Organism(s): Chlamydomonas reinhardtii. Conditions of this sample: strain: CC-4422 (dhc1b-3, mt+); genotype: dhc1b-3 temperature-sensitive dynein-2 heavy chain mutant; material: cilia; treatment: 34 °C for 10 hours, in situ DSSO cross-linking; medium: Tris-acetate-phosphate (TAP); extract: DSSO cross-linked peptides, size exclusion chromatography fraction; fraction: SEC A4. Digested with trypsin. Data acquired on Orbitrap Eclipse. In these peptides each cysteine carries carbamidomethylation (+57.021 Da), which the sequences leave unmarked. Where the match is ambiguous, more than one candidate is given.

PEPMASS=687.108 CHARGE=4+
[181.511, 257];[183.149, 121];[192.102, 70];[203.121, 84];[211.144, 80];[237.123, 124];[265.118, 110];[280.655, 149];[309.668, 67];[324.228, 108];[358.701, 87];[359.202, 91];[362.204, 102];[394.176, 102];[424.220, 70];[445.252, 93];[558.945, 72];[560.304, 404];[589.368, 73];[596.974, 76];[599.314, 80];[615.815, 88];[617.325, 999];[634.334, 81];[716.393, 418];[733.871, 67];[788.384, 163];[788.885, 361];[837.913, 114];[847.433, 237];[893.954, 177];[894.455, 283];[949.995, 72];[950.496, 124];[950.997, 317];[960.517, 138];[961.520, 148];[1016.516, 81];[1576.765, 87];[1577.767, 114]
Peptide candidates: {"YTFLMDLALQHNQPLLMVGPTGTGK": "probable, 90%"}
Modifications: none
Bonds covered: 8 of 24
Protein: AAA+ ATPase domain-containing protein (CHLRE_16g685450v5, A0A2K3CUR8)
Residues: 2114-2138
Organism: Chlamydomonas reinhardtii
Peak identities: 617.325 is y7, 716.393 is y8, 560.304 is y6, 847.433 is y9, 788.384 is b13++, 280.655 is y6++, 961.520 is y10 13C, 960.517 is y10, 237.123 is a2, 950.496 is b16++ 13C, 183.149 is PL-CO internal, 265.118 is b2, 324.228 is PLL internal, 362.204 is y4, 394.176 is b3-H2O, 358.701 is y8++, 211.144 is PL internal, 599.314 is y7-H2O, 949.995 is b16++, 424.220 is y9++